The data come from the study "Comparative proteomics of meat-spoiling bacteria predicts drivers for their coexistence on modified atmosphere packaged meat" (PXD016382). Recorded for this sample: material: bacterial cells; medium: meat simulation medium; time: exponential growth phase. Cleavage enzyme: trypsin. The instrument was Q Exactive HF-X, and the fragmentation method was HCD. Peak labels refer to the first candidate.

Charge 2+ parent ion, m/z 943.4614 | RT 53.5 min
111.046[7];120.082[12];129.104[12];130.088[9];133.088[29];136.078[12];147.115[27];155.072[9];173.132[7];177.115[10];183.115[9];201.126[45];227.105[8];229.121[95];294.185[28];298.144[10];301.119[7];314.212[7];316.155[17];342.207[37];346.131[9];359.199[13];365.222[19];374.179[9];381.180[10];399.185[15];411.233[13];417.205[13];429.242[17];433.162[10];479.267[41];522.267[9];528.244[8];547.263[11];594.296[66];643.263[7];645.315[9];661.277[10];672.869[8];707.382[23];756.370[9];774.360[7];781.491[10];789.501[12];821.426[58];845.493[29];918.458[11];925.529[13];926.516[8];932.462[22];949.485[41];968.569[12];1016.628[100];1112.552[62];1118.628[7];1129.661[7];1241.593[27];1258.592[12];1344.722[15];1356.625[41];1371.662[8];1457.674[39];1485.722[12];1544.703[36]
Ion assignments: 120.082 imm F, 129.104 y1-H2O, 130.088 y1-NH3, 136.078 imm Y, 147.115 y1, 201.126 a2, 229.121 b2, 294.185 y2, 298.144 internal-DLS-H2O, 301.119 internal-DNA, 314.212 a3, 316.155 internal-DLS, 342.207 b3, 346.131 internal-TDE, 365.222 y3, 411.233 b4-H2O, 417.205 internal-DLST, 429.242 b4, 433.162 internal-STDE, 479.267 y4, 594.296 y5, 645.315 b6, 707.382 y6, 774.360 b7, 821.426 y7, 932.462 y8-NH3, 949.485 y8, 1112.552 y9, 1241.593 y10, 1356.625 y11, 1457.674 y12, 1544.703 y13
Peptide: IDLSTDEYQNIDNAFK, high, 99%
Precursor mass error: +18.1 ppm
Explained intensity: 66%
Precursor neutral mass: 1884.908 Da
Order not shown by the fragments: I1-D2